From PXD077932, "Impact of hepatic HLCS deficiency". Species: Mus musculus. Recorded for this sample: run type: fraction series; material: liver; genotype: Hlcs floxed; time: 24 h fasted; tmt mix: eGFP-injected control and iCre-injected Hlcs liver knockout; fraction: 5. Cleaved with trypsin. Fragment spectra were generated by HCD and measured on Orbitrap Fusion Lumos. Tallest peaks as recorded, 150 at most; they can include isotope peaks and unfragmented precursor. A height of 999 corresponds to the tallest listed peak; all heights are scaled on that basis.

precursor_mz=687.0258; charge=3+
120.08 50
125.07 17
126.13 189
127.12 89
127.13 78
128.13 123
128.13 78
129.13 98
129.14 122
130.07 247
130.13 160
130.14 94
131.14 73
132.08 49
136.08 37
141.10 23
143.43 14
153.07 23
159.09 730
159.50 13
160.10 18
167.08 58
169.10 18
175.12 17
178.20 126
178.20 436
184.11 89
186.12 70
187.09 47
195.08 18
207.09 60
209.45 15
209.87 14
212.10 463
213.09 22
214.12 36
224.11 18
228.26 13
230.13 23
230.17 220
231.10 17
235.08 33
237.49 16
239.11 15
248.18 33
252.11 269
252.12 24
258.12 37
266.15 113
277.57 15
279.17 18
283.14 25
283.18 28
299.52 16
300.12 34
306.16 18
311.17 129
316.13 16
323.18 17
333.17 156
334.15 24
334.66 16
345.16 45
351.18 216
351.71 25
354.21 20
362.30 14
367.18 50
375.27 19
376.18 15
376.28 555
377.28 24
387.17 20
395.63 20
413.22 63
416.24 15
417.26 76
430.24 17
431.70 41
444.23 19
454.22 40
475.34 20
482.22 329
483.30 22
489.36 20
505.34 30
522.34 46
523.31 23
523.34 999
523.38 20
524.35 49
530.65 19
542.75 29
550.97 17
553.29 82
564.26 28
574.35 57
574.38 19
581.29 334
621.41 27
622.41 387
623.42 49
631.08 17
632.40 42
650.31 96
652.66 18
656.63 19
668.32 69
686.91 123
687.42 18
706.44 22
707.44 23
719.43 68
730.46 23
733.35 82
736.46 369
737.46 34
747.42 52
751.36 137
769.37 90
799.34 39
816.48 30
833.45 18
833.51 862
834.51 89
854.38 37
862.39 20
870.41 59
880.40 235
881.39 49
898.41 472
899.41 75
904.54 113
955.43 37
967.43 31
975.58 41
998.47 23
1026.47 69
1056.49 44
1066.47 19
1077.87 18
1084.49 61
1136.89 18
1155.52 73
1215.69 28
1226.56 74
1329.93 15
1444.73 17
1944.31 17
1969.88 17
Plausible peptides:
- HNVMVSTEWAAPNVFK[+229.1629]	near certain, 99%
Mods: a TMT 6/10/11-plex tag on K16 | Theoretical neutral mass: 2058.0560 Da | Precursor mass error: -0.2 ppm | Backbone bonds with an ion: 14 of 15 | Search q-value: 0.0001 | Neutral mass: 2058.056 Da
Ion assignments: 120.08 [immonium F], 126.13 [reporter ion], 127.12 [reporter ion], 127.13 [reporter ion], 128.13 [reporter ion], 128.13 [reporter ion], 129.13 [reporter ion], 129.14 [reporter ion], 130.13 [reporter ion], 130.14 [reporter ion], 131.14 [reporter ion], 141.10 [internal AP-CO], 159.09 [immonium W], 160.10 [immonium W M+1], 169.10 [internal AP], 184.11 [internal PN-CO], 186.12 [internal NV-CO], 212.10 [internal PN], 213.09 [internal TE-H2O], 214.12 [internal NV], 224.11 [a2], 230.13 [internal WA-CO], 230.17 [intact tag], 231.10 [internal TE], 235.08 [b2-NH3], 252.11 [b2], 258.12 [internal WA], 283.14 [internal APN], 311.17 [internal PNV], 316.13 [internal EW], 323.18 [a3], 333.17 [b3-H2O], 334.15 [b3-NH3], 334.66 [b6^2], 345.16 [internal NVM], 351.18 [b3], 376.18 [b7-H2O^2], 376.28 [y1], 377.28 [y1 M+1], 387.17 [internal EWA], 417.26 [y5^2], 444.23 [internal NVMV], 454.22 [a4], 482.22 [b4], 505.34 [y2-H2O], 523.34 [y2], 524.35 [y2 M+1], 542.75 [b9^2], 553.29 [a5], 564.26 [b5-NH3], 581.29 [b5], 622.41 [y3], 623.42 [y3 M+1], 650.31 [b6-H2O], 668.32 [b6], 719.43 [y4-NH3], 736.46 [y4], 737.46 [y4 M+1], 751.36 [b7-H2O], 769.37 [b7], 816.48 [y5-NH3], 833.51 [y5], 834.51 [y5 M+1], 870.41 [a8], 880.40 [b8-H2O], 881.39 [b8-NH3], 898.41 [b8], 899.41 [b8 M+1], 904.54 [y6], 975.58 [y7], 1056.49 [a9], 1066.47 [b9-H2O], 1084.49 [b9], 1155.52 [b10], 1226.56 [b11]